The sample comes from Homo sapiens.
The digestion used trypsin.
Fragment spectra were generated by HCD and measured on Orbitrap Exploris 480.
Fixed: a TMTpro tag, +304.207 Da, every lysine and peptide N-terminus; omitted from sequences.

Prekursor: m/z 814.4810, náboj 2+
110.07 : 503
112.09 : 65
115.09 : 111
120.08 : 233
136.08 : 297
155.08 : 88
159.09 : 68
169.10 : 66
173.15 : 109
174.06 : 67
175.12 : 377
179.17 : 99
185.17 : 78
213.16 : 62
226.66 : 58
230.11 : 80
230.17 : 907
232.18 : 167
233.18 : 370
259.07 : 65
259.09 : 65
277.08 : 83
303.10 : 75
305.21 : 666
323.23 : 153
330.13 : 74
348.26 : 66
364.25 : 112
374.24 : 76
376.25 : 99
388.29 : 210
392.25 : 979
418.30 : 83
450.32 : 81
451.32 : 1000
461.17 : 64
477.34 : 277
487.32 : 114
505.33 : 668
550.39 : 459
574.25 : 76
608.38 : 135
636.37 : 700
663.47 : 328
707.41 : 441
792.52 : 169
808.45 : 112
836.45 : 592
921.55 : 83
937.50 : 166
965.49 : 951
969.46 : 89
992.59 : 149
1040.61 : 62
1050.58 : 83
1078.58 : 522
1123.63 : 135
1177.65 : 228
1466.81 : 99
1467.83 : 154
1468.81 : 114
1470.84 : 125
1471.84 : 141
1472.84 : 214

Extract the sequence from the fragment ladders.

The precursor has m/z 814.4810 and charge 2+, which gives a neutral mass of 1626.947 Da.

The y series goes from the C-terminus, and its starting value is water plus a proton (19.018):
y1 451.32: +432.30 = K(+304.21)
y2 550.39: +99.07 = V
y3 663.47: +113.08 = L/I
y4 792.52: +129.05 = E
y5 921.55: +129.03 = E
y6 992.59: +71.04 = A
y7 1123.63: +131.04 = M
Difference between MH+ and the last y ion: 504.32 = a gap that fits L/I + S, or T + V, after taking off the terminal +304.21 (order open)

b series read N-terminus first; origin at a proton (1.007):
b1 392.25: +391.24 = S with the terminal +304.21
b2 505.33: +113.08 = L/I
b3 636.37: +131.04 = M
b4 707.41: +71.04 = A
b5 836.45: +129.04 = E
b6 965.49: +129.04 = E
b7 1078.58: +113.09 = L/I
b8 1177.65: +99.07 = V
Remaining mass between the last b ion and MH+ - H2O: 432.29 = K(+304.21)

The match is the peptide SIMAEELVK. Its calculated mass is 1626.951 Da. The mass differences alone cannot distinguish L from I.

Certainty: 0.99
Ion assignments:
* 451.32 = y1
* 392.25 = b1
* 965.49 = b6
* 636.37 = b3
* 505.33 = b2
* 305.21 = cleaved tag
* 836.45 = b5
* 1078.58 = b7
* 550.39 = y2
* 707.41 = b4
* 663.47 = y3
* 477.34 = a2
* 1177.65 = b8
* 792.52 = y4
* 937.50 = a6
* 992.59 = y6
* 1123.63 = y7
* 608.38 = a3
* 487.32 = b2-H2O
* 364.25 = a1
* 808.45 = a5
* 1050.58 = a7
* 921.55 = y5
* 185.17 = int LV-CO
* 330.13 = int AEE
* 259.09 = int EE
* 461.17 = int MAEE
* 213.16 = int LV